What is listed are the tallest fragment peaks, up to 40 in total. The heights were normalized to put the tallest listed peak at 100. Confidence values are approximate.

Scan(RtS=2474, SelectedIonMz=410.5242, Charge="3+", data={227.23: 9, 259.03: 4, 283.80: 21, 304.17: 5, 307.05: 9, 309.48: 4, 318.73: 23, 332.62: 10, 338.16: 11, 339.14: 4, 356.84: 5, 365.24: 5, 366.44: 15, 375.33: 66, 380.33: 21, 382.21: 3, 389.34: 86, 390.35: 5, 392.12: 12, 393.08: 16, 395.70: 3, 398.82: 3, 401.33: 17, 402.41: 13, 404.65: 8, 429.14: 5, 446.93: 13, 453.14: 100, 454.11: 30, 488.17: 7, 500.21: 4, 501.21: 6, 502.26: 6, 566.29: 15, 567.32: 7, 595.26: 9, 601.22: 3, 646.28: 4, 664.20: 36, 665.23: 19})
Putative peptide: EHAYYIDYR
How sure: confident
PTMs: none; Theoretical neutral mass: 1228.5513 Da; Precursor error: -0.4 ppm; Neutral mass: 1228.551 Da; Peptide ends: one end was not made by the enzyme; Order taken from the database: E1-Y4, D7-R9
Ions assigned: 227.23 is y(3) 2+ | 283.80 is y(4) 2+ | 332.62 is b(5) 2+ | 338.16 is y(2) or b(3) | 365.24 is y(5) 2+ | 380.33 is b(6)-H2O 2+ | 389.34 is b(6) 2+ | 404.65 is prec-H2O 3+ | 446.93 is y(6) 2+ or b(7) 2+ | 453.14 is y(3) | 454.11 is y(3) iso1 | 501.21 is b(4) | 566.29 is y(4) | 567.32 is y(4) iso1 | 646.28 is b(5)-H2O | 664.20 is b(5) | 665.23 is b(5) iso1

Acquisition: Source organism: Escherichia coli. The digesting enzyme was trypsin. Fragmentation by CID. Fragment m/z values are accurate only to about 0.5.